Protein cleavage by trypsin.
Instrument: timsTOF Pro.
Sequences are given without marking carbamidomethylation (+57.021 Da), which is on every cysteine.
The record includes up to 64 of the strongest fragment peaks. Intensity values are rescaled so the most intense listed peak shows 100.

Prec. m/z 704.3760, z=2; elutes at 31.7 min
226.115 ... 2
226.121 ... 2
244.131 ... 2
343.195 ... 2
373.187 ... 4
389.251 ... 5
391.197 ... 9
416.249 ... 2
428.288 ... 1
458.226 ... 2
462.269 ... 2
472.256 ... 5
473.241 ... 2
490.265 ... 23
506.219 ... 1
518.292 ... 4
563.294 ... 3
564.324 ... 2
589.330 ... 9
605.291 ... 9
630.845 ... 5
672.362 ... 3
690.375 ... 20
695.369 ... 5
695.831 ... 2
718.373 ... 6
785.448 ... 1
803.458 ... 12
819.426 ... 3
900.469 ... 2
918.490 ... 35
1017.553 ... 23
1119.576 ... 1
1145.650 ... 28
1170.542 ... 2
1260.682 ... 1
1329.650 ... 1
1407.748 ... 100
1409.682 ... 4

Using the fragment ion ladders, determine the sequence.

The precursor's neutral mass is 1406.737 Da, given m/z 704.3760 and charge 2+.

Starting from water plus a proton (19.018), the y series reads from the C-terminus:
y(n) 389.251: +370.233 = an unassigned stretch
y(n) 518.292: +129.041 = E
y(n) 589.330: +71.038 = A
y(n) 690.375: +101.045 = T
y(n) 803.458: +113.083 = L/I
y(n) 918.490: +115.032 = D
y(n) 1017.553: +99.063 = V
y(n) 1145.650: +128.097 = K
y(n) 1260.682: +115.032 = D
Mass difference, last y ion to MH+: 147.06 = F

In the b series, reading runs from the N-terminus and begins at a proton (1.007):
b(n) 391.197: +390.190 = an unassigned stretch
b(n) 490.265: +99.068 = V
b(n) 605.291: +115.026 = D
b(n) 718.373: +113.082 = L/I
b(n) 819.426: +101.053 = T

Combined: FDKVDLTAE<gap 370.233>. These steps give only the mass of each gap. L is written for L/I.

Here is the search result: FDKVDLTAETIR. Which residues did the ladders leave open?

- TIR: calculated 370.233, observed 370.233
Peptide mass: 1406.741 Da (calculated).

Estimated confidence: 99%
Peak annotations:
244.131,int(DK)
343.195,int(DKV)
373.187,b(3)-H2O
389.251,y(3)
391.197,b(3)
458.226,int(DKVD)
462.269,a(4)
472.256,b(4)-H2O
473.241,b(4)-NH3
490.265,b(4)
518.292,y(4)
564.324,y(10)-H2O++
589.330,y(5)
605.291,b(5)
630.845,y(11)++
672.362,y(6)-H2O
690.375,y(6)
695.369,precursor-H2O++
718.373,b(6)
785.448,y(7)-H2O
803.458,y(7)
819.426,b(7)
900.469,y(8)-H2O
918.490,y(8)
1017.553,y(9)
1145.650,y(10)
1260.682,y(11)
1407.748,precursor